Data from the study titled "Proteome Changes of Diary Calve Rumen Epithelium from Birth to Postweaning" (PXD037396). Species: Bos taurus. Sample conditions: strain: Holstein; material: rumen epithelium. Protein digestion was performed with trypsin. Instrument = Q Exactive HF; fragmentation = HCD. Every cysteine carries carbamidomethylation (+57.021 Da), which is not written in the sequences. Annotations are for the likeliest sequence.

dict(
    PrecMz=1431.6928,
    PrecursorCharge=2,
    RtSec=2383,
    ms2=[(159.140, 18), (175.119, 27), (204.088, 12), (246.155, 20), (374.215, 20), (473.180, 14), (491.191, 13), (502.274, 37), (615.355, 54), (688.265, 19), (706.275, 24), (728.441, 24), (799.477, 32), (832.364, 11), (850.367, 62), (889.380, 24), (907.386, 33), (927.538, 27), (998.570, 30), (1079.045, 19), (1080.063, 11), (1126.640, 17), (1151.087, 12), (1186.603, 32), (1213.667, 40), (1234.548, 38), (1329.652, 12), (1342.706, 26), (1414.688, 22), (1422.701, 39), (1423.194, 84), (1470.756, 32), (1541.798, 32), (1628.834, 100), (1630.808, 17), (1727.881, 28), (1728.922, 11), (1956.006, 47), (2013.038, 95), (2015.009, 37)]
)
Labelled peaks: 175.119 is y_1+ +R; 246.155 is y_2+ +A; 374.215 is y_3+ +Q; 502.274 is y_4+ +Q; 615.355 is y_5+ +L; 728.441 is y_6+ +I; 799.477 is y_7+ +A; 927.538 is y_8+ +Q; 998.570 is y_9+ +A; 1126.640 is y_10+ +Q; 1213.667 is y_11+ +S; 1342.706 is y_12+ +E; 1470.756 is y_13+ +Q; 1541.798 is y_14+ +A; 1628.834 is y_15+ +S; 1727.881 is y_16+ +V; 1079.045 is y_20++; 1151.087 is y_22++ +GS; 1186.603 is y_23++ +A; 1329.652 is y_27++; 491.191 is b_6+; 706.275 is b_9+ +AGS; 1234.548 is b_14+; 473.180 is b_6-H2O+; 688.265 is b_9-H2O+; 1422.701 is p-H2O++; 1423.194 is p-NH3++
Top hit: FGGGGDAGSKGPM(ox)VSAQESQAQAILQQAR
Confidence: 99%
Mods: oxidation on M13
Precursor mass error: -0.5 ppm
Cleavages seen: 20 of 28
Organism: Bos taurus
Precursor neutral mass: 2861.371 Da
Residues the ladder does not order: F1-G2, G3-D6, G8-S9, K10-M13